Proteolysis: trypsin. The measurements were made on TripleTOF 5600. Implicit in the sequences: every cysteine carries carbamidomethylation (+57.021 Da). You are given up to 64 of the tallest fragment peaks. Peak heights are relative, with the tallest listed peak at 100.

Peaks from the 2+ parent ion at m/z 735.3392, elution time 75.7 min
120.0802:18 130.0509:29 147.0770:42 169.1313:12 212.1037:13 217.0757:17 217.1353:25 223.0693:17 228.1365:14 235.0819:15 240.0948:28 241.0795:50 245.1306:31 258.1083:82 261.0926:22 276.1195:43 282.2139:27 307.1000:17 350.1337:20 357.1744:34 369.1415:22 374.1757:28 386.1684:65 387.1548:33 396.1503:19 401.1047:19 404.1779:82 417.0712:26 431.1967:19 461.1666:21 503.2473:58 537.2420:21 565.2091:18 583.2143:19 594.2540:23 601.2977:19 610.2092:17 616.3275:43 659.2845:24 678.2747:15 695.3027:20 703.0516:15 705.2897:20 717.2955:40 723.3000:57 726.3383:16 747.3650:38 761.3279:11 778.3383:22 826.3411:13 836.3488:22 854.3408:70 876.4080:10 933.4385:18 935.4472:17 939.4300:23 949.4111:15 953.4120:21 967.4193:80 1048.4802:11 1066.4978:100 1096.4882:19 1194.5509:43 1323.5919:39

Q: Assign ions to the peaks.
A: {"y1-NH3": 130.05, "y1": 147.08, "a2": 217.14, "b2": 245.13, "y2-H2O": 258.11, "y2": 276.12, "internal-EYG": 350.13, "internal-VQE": 357.17, "b3": 374.18, "y3-H2O": 386.17, "y3-NH3": 387.15, "y3": 404.18, "internal-GEML": 431.20, "y4": 503.25, "b4": 537.24, "b5": 594.25, "y5": 616.33, "a6": 695.30, "b6-H2O": 705.29, "b6": 723.30, "prec-H2O²⁺": 726.34, "y6": 747.37, "a7": 826.34, "b7": 854.34, "y7": 876.41, "y8": 933.44, "a8": 939.43, "b8-H2O": 949.41, "b8": 967.42, "b9-H2O": 1048.48, "b9": 1066.50, "y9": 1096.49, "b10": 1194.55, "b11": 1323.59}

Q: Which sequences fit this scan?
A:
* LMEYGEMLVQEQ	very strong, 99%

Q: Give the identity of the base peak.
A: The peak at m/z 1066.4978 is b9: the first 9 residues (LMEYGEMLV), charge 1+.

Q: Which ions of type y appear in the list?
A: y1, y2, y3, y4, y5, y6, y7, y8 and y9.